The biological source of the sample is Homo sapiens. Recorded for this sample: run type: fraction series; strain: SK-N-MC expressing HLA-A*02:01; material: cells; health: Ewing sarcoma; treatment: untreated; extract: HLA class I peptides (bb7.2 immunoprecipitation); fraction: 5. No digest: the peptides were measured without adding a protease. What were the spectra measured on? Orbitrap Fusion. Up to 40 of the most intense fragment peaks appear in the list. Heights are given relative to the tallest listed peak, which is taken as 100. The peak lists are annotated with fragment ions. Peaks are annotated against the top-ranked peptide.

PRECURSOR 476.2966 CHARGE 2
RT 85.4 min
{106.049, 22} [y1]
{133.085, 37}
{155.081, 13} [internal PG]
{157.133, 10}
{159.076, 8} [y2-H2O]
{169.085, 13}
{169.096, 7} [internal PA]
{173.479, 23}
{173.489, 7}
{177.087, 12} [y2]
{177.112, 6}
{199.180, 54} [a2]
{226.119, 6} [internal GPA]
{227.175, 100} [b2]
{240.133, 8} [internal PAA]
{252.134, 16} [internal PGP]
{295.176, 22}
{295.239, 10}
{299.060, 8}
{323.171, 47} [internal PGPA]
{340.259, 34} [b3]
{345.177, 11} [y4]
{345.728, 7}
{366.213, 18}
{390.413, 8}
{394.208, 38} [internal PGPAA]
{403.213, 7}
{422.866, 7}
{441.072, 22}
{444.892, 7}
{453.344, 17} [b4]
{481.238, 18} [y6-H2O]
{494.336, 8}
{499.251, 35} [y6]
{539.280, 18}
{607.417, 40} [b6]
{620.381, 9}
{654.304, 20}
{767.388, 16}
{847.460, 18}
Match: LLLLPGPAAS (secure, 99%)
Formula: C45H78N10O12
Precursor error: -1.5 ppm
Explained intensity: 62%
Bond coverage: 6 of 9
Protein's organism: Homo sapiens
Order not shown by the fragments: P5-G6, P7-A8